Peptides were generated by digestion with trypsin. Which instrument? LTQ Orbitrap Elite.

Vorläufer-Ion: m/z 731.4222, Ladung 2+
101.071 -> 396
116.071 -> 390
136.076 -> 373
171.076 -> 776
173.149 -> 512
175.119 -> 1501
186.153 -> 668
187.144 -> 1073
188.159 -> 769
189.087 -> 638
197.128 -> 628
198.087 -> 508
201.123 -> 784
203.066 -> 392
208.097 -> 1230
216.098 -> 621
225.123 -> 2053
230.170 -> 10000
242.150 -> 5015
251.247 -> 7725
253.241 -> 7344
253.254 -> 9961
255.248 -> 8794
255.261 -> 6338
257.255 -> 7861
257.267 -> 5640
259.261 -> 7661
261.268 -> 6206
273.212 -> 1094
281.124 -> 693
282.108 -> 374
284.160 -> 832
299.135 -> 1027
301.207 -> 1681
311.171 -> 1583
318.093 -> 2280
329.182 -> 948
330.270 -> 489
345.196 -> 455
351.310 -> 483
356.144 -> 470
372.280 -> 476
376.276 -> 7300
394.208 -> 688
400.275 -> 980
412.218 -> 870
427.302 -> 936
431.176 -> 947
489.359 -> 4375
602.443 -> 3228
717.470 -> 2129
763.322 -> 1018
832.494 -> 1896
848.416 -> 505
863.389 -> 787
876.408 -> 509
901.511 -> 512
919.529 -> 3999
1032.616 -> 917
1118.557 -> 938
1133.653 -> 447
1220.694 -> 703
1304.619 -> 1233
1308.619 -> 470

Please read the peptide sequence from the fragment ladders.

Precursor m/z 731.4222 at 2+ works out to 1460.830 Da neutral mass.

y series | from C-terminus | start H2O + H+ (19.018):
y1 376.276: +357.258 = K(+229.16)
y2 489.359: +113.083 = L/I
y3 602.443: +113.084 = L/I
y4 717.470: +115.027 = D
y5 832.494: +115.024 = D
y6 919.529: +87.035 = S
y7 1032.616: +113.087 = L/I
y8 1133.653: +101.037 = T
y9 1220.694: +87.041 = S
Mass difference, last y ion to MH+: 241.14 = a gap consistent with L/I + Q

b ladder, read from the N-terminal end, beginning with a proton (1.007):
b2 242.150: +241.143 = a gap consistent with L/I + Q
b3 329.182: +87.032 = S

Sequence with mass gaps: <gap 241.143>STLSDDLLK[+229.1629]. Leu and Ile weigh the same, so both are written L.

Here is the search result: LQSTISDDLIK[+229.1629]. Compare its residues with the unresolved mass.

The gap of 241.143 is LQ, calculated 241.143.
Its calculated mass is 1460.829 Da, and the precursor gives 1460.830.

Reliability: secure
Peak labels: 230.170 intact tag; 376.276 y1; 242.150 b2; 489.359 y2; 919.529 y6; 602.443 y3; 318.093 int(SDD); 717.470 y4; 225.123 b2-NH3; 832.494 y5; 311.171 b3-H2O; 329.182 b3; 431.176 int(ISDD); 1032.616 y7; 412.218 b4-H2O; 1220.694 y9; 901.511 y6-H2O; 1133.653 y8; 101.071 immonium Q